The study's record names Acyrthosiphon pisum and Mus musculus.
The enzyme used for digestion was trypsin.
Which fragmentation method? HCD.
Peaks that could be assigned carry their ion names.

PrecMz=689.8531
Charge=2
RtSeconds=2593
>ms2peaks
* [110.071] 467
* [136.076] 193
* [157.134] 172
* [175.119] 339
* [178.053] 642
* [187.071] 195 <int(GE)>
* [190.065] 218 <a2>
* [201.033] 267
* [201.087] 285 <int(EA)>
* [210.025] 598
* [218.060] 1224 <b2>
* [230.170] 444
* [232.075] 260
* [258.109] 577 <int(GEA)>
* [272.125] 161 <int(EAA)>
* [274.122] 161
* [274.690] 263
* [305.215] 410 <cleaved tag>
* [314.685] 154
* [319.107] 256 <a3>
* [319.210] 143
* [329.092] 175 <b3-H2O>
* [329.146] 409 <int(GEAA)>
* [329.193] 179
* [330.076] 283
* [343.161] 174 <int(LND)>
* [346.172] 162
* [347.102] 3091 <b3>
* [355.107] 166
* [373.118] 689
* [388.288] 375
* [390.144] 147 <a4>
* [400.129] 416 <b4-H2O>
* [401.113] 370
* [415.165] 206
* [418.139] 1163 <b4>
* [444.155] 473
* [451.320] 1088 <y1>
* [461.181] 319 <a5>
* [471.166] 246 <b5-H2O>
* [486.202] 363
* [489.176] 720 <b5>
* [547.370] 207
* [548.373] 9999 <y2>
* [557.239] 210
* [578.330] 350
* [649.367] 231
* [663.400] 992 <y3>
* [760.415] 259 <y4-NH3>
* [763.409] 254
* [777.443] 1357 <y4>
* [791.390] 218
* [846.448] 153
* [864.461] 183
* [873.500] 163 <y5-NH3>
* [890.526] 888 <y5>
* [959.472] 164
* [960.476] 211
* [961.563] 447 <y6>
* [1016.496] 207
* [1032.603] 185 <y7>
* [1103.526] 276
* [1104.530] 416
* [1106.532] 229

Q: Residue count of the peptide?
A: 10 residues in total.

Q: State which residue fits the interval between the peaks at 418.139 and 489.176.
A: Observed difference: 71.037. Matching residue: alanine (A). Residue mass: 71.037.

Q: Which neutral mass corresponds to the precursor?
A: 1377.692 Da, the result of (m/z minus 1.00728) times 2.

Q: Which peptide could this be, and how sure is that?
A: C[Carbamidomethyl]GEAALNDPK[TMTpro], probability 0.99

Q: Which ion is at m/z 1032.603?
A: Ion: y7. m/z: 1032.603. Corresponds to the last 7 residues (AALNDPK), charge 1+.

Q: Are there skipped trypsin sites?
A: No site was missed.

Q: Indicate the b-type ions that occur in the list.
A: b2, b3, b4 and b5.